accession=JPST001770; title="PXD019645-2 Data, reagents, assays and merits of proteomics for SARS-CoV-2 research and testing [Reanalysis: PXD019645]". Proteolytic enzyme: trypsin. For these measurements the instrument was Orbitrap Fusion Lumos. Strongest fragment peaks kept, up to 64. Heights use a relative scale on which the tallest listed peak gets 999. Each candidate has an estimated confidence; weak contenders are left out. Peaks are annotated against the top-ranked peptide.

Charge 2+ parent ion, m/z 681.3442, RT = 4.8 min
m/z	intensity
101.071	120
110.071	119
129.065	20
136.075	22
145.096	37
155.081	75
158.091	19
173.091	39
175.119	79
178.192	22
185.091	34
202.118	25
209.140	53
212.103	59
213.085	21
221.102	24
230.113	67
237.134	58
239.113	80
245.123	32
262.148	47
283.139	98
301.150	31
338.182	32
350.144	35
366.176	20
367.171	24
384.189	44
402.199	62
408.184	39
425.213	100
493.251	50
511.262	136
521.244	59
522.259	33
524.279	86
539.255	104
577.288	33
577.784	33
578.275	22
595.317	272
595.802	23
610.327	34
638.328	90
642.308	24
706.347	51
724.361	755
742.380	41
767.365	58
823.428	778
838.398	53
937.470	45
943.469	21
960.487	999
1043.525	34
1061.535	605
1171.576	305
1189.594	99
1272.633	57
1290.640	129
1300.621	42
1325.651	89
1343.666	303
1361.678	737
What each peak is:
175.119 y1
262.148 y2
425.213 y3
524.279 y4
595.317 y5
724.361 y6
823.428 y7
960.487 y8
1061.535 y9
1189.594 y10
1290.640 y11
173.091 b2
301.150 b3
402.199 b4
539.255 b5
638.328 b6
767.365 b7
384.189 b7++
838.398 b8
937.470 b9
158.091 y1-NH3
245.123 y2-NH3
408.184 y3-NH3
706.347 y6-H2O
943.469 y8-NH3
1043.525 y9-H2O
1171.576 y10-H2O
1272.633 y11-H2O
155.081 b2-H2O
283.139 b3-H2O
521.244 b5-H2O
145.096 a2
511.262 a5
610.327 a6
1361.678 parent
202.118 internal TQ-CO
209.140 internal HV-CO
212.103 internal TQ-H2O
221.102 internal TH-H2O
230.113 internal TQ
237.134 internal HV
239.113 internal TH
338.182 internal THV
366.176 internal HVE
367.171 internal QTH
101.071 Q immonium
110.071 H immonium
136.075 Y immonium
Peptide call: ATQTHVEAVYSR
Reliability: 99%
Elemental formula: C58H92N18O20 | Monoisotopic mass: 1360.6735 Da | Intensity explained: 89% | Bonds covered: 11 of 11 | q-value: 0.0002 | Observed mass: 1360.674 Da | Residues the ladder does not order: none